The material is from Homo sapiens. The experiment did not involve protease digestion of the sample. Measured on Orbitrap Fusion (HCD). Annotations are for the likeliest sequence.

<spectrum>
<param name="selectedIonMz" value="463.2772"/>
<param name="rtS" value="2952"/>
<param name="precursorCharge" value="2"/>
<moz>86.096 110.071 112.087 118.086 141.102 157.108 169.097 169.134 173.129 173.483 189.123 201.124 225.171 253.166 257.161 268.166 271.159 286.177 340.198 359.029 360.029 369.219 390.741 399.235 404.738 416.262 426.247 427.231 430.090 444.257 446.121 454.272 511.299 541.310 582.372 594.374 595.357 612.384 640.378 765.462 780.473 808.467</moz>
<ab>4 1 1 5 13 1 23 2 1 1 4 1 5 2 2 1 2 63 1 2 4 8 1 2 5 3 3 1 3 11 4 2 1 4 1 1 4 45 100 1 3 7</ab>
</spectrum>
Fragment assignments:
- 118.086: y1+
- 189.123: y2+
- 286.177: y3+
- 444.257: b4+
- 541.310: b5+
- 271.159: b5++
- 640.378: b6+
- 369.219: b7++
- 808.467: b8+
- 404.738: b8++
- 268.166: y3-H2O+
- 253.166: b2-NH3+
- 340.198: b3-NH3+
- 426.247: b4-H2O+
- 427.231: b4-NH3+
- 416.262: a4+
- 612.384: a6+
- 780.473: a8+
- 454.272: prec-H2O++
- 141.102: int(PA-CO)
- 169.097: int(PA)
- 173.129: int(LS-CO)
- 201.124: int(LS)
- 86.096: imm L/I
- 112.087: imm R-NH3
Proposed sequence: RLSSPVPAV - near certain, 99%
Modifications: none
Formula: C41H72N12O12
Monoisotopic mass: 924.5393 Da
Mass error: +0.6 ppm
Matched intensity: 90%
Source protein: Ribonuclease H2 subunit A (RNASEH2A, O75792)
Taxon: Homo sapiens
Observed mass: 924.540 Da
Order not shown by the fragments: R1-S4